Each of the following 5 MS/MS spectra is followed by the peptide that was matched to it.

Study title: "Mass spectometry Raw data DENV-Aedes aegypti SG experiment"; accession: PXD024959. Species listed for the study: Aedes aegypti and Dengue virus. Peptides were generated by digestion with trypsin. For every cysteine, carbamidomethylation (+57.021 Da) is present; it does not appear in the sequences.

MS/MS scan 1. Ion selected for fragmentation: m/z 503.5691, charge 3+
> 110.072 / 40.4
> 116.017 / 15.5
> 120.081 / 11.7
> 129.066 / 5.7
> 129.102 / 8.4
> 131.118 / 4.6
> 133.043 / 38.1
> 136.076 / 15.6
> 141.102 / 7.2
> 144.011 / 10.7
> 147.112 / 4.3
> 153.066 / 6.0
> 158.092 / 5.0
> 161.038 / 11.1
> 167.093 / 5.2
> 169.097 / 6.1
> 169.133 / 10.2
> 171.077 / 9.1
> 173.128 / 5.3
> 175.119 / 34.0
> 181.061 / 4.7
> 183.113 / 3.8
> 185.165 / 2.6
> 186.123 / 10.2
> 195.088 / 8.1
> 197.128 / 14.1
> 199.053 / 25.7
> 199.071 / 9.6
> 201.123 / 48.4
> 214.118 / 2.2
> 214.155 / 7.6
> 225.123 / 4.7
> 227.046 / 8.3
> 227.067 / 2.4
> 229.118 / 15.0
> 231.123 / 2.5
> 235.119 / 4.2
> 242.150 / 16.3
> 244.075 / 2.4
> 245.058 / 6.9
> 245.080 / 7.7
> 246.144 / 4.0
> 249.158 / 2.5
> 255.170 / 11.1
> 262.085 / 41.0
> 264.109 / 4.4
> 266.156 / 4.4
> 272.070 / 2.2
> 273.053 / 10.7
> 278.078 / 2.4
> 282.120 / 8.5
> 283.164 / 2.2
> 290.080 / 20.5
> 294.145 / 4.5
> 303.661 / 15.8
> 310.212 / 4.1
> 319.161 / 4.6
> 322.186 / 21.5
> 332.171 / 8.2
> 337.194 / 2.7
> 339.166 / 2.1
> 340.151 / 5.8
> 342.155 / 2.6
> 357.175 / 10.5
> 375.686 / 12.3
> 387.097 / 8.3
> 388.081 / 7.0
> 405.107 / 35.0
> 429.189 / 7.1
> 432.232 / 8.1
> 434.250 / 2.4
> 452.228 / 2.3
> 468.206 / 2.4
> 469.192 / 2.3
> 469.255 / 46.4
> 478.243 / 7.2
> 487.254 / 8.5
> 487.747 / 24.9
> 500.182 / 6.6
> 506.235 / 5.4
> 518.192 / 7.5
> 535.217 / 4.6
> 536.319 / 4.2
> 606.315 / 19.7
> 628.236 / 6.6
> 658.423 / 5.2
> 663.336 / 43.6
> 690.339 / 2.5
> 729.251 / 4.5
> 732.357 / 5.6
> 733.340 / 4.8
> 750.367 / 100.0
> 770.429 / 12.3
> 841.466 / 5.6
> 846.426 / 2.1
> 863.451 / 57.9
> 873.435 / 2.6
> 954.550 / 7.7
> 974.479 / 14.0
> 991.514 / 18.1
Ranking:
1. CEDLQLSGHFFR (confidence 99%)
Peak assignments: [(110.072, "imm(H)"), (120.081, "imm(F)"), (133.043, "a1"), (158.092, "y1-17"), (167.093, "int GH-28"), (173.128, "int LS-28"), (175.119, "y1"), (183.113, "int LS-18"), (195.088, "int GH"), (201.123, "int LS"), (214.155, "int LQ-28"), (229.118, "int DL"), (242.150, "int LQ"), (262.085, "a2"), (264.109, "int SGH-18"), (272.070, "b2-18"), (282.120, "int SGH"), (290.080, "b2"), (303.661, "y4^2"), (322.186, "y2"), (332.171, "y5^2"), (342.155, "int GHF"), (357.175, "int DLQ"), (375.686, "y6^2"), (387.097, "b3-18"), (405.107, "b3"), (429.189, "int SGHF"), (432.232, "y7^2"), (452.228, "y3-17"), (469.255, "y3"), (487.254, "y8-18^2"), (487.747, "y8-17^2"), (500.182, "b4-18"), (518.192, "b4"), (606.315, "y4"), (628.236, "b5-18"), (663.336, "y5"), (732.357, "y6-18"), (733.340, "y6-17"), (750.367, "y6"), (846.426, "y7-17"), (863.451, "y7"), (974.479, "y8-17"), (991.514, "y8")]

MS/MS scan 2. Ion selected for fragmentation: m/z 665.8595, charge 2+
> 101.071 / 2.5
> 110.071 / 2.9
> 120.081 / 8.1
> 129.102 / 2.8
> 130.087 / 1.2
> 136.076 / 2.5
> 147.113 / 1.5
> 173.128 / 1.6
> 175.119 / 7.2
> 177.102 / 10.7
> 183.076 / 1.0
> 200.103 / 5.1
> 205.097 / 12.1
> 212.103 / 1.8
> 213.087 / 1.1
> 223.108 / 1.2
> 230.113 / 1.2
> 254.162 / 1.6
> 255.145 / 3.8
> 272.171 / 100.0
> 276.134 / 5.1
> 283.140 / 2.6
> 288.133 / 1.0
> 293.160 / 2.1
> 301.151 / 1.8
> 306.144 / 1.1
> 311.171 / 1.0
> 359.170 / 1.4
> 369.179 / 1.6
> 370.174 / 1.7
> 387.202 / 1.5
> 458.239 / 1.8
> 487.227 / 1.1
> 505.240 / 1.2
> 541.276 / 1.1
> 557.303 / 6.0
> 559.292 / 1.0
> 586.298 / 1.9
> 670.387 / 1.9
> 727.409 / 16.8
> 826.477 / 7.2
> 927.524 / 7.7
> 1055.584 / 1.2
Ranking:
1. GFAQTVGIAVDPR (confidence 99%)
Peak assignments: [(101.071, "imm(Q)"), (120.081, "imm(F)"), (175.119, "y1"), (177.102, "a2"), (200.103, "int AQ"), (205.097, "b2"), (212.103, "int QT-18"), (213.087, "int DP"), (230.113, "int QT"), (254.162, "y2-18"), (255.145, "y2-17"), (272.171, "y2"), (276.134, "b3"), (283.140, "int AQT-18"), (301.151, "int AQT"), (370.174, "y3-17"), (387.202, "y3"), (487.227, "b5-18"), (505.240, "b5"), (557.303, "y5"), (586.298, "b6-18"), (670.387, "y6"), (727.409, "y7"), (826.477, "y8"), (927.524, "y9"), (1055.584, "y10")]

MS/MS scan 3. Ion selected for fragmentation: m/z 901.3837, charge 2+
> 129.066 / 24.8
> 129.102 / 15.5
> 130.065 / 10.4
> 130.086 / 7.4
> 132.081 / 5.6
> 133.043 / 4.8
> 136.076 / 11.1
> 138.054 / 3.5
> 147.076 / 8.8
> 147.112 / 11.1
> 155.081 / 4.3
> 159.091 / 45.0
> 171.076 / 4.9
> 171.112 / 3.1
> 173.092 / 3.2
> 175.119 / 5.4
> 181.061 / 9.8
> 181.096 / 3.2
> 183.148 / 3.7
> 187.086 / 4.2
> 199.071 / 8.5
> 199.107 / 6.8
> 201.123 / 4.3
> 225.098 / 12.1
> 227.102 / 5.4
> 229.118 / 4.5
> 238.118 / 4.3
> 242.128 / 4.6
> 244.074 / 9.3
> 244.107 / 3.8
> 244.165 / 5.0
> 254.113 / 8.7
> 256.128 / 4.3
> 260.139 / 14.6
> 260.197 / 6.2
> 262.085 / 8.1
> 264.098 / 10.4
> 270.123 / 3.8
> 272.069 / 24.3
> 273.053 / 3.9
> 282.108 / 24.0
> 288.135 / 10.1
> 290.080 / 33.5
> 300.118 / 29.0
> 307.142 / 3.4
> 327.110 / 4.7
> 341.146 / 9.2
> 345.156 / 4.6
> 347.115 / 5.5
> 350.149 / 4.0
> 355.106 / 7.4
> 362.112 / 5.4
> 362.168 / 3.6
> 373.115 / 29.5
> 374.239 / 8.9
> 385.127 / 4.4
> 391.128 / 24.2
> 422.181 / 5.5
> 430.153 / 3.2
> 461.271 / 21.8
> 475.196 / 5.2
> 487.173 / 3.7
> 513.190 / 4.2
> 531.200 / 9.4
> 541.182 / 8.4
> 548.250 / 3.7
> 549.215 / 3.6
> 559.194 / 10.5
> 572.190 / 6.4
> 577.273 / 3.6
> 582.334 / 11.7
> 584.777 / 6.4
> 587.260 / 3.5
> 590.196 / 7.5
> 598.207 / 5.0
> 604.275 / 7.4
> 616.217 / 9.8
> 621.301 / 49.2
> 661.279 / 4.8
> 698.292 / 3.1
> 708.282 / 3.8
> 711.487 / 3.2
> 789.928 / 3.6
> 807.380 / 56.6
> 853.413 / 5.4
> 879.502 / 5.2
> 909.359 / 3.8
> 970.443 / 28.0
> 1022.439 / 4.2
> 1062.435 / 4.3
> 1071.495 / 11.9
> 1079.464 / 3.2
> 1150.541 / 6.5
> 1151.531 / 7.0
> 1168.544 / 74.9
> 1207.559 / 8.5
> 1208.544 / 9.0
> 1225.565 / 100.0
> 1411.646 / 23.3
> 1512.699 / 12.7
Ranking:
1. ECTWGPTYWCSNLK (confidence 99%)
Peak assignments: [(129.102, "y1-18"), (130.086, "y1-17"), (133.043, "imm(C(cam))"), (136.076, "imm(Y)"), (147.112, "y1"), (155.081, "int GP"), (159.091, "imm(W)"), (171.112, "int PT-28"), (181.096, "int PT-18"), (199.107, "int PT"), (238.118, "int GPT-18"), (244.107, "int WG"), (256.128, "int GPT"), (260.139, "int TW-28"), (260.197, "y2"), (262.085, "a2"), (270.123, "int TW-18"), (272.069, "b2-18"), (288.135, "int TW"), (290.080, "b2"), (345.156, "int TWG"), (347.115, "int WC"), (350.149, "int YW"), (362.112, "int CSN"), (362.168, "int PTY"), (373.115, "b3-18"), (374.239, "y3"), (391.128, "b3"), (461.271, "y4"), (475.196, "int CSNL"), (548.250, "int PTYW"), (559.194, "b4-18"), (584.777, "y9^2"), (604.275, "y5-17"), (616.217, "b5-18"), (621.301, "y5"), (708.282, "int PTYWC"), (807.380, "y6"), (970.443, "y7"), (1071.495, "y8"), (1150.541, "y9-18"), (1168.544, "y9"), (1207.559, "y10-18"), (1208.544, "y10-17"), (1225.565, "y10"), (1411.646, "y11"), (1512.699, "y12")]

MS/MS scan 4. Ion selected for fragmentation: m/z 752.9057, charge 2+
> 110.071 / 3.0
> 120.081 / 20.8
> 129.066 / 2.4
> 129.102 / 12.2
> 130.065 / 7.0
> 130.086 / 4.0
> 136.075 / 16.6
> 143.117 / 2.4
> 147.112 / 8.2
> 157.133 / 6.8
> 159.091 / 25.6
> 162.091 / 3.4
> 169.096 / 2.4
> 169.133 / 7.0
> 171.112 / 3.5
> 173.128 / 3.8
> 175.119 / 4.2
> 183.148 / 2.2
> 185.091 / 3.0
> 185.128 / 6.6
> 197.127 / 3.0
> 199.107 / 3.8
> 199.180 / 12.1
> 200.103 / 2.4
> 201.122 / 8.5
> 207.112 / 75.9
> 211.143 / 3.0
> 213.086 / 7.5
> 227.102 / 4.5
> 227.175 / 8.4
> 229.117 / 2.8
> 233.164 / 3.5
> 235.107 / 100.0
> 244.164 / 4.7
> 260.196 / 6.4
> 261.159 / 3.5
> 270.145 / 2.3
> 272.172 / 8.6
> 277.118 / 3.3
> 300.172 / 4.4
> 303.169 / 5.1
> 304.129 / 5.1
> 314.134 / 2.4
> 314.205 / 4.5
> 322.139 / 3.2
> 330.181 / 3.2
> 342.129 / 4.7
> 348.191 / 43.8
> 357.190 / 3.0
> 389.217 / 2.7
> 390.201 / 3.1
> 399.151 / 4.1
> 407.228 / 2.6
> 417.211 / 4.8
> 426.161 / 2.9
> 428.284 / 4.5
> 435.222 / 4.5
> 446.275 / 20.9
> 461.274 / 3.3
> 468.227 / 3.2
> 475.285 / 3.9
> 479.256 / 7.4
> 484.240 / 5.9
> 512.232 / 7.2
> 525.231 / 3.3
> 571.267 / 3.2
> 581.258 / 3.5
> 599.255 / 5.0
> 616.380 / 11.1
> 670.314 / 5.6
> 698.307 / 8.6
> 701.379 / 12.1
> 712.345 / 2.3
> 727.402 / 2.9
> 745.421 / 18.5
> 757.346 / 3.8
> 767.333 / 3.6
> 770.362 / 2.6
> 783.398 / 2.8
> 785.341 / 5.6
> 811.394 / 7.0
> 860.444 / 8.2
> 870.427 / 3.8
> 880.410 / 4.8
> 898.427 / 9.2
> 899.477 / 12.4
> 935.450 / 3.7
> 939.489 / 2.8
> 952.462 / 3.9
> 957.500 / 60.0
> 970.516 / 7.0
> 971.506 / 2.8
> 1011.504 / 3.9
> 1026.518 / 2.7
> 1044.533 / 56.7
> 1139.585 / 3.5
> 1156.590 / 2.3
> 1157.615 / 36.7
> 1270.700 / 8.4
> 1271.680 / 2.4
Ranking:
1. SFILSPDEGLWLK (confidence 99%)
Peak assignments: [(120.081, "imm(F)"), (129.102, "y1-18"), (130.086, "y1-17"), (143.117, "int GL-28"), (147.112, "y1"), (159.091, "imm(W)"), (171.112, "int GL"), (173.128, "int LS-28"), (185.091, "int SP"), (199.180, "int IL-28"), (201.122, "int LS"), (207.112, "a2"), (213.086, "int PD"), (227.175, "int IL"), (233.164, "int FI-28"), (235.107, "b2"), (260.196, "y2"), (261.159, "int FI"), (300.172, "int LW"), (314.205, "int ILS"), (330.181, "b3-18"), (342.129, "int PDE"), (348.191, "b3"), (357.190, "int GLW"), (399.151, "int PDEG"), (446.275, "y3"), (461.274, "b4"), (479.256, "y8^2"), (512.232, "int PDEGL"), (616.380, "y5"), (698.307, "int PDEGLW"), (745.421, "y6"), (860.444, "y7"), (939.489, "y8-18"), (957.500, "y8"), (1026.518, "y9-18"), (1044.533, "y9"), (1157.615, "y10"), (1270.700, "y11")]

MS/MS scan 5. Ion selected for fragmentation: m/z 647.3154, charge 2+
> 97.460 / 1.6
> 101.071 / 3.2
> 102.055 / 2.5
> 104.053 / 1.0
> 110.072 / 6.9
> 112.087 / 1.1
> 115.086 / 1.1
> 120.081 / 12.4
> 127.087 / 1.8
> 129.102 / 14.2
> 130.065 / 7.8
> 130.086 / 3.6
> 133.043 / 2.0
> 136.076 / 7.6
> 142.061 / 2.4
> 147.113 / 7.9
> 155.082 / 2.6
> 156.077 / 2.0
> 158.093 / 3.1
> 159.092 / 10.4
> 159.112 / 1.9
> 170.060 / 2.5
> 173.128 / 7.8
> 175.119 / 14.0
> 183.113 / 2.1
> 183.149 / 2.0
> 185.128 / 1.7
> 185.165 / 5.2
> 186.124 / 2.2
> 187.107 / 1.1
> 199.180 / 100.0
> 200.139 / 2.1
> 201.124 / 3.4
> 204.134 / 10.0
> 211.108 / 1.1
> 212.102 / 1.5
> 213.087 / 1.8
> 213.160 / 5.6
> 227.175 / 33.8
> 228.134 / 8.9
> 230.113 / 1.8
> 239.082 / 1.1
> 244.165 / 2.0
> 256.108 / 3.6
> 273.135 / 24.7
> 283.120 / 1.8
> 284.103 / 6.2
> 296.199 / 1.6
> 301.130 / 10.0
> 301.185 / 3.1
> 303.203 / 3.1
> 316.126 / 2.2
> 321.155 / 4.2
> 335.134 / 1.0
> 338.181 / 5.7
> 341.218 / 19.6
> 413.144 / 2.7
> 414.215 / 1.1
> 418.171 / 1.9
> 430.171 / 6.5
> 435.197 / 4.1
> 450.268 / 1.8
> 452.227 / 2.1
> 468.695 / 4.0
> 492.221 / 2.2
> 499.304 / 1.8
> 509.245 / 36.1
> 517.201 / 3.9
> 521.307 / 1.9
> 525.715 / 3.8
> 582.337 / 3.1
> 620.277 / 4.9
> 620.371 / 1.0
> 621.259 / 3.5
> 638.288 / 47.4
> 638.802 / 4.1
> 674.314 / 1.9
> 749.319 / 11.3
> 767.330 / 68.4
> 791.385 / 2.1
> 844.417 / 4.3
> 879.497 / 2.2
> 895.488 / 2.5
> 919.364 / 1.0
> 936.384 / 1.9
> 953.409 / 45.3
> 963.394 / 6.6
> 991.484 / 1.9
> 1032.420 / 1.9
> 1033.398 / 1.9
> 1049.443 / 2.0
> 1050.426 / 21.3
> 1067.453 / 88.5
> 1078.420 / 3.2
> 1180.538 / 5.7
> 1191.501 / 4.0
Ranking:
1. LINWEEGNYR (confidence 99%)
Peak assignments: [(102.055, "imm(E)"), (112.087, "imm(R-17)"), (136.076, "imm(Y)"), (158.093, "y1-17"), (159.092, "imm(W)"), (175.119, "y1"), (199.180, "a2"), (200.139, "int IN-28"), (227.175, "b2"), (228.134, "int IN"), (273.135, "int NW-28"), (301.130, "int NW"), (316.126, "int WE"), (321.155, "y2-17"), (335.134, "int GNY"), (338.181, "y2"), (341.218, "b3"), (414.215, "int INW"), (430.171, "int NWE"), (435.197, "y3-17"), (452.227, "y3"), (468.695, "y7-17^2"), (492.221, "y4-17"), (509.245, "y4"), (525.715, "y8-17^2"), (620.277, "y5-18"), (621.259, "y5-17"), (638.288, "y5"), (638.802, "p-17^2"), (749.319, "y6-18"), (767.330, "y6"), (936.384, "y7-17"), (953.409, "y7"), (1049.443, "y8-18"), (1050.426, "y8-17"), (1067.453, "y8"), (1180.538, "y9")]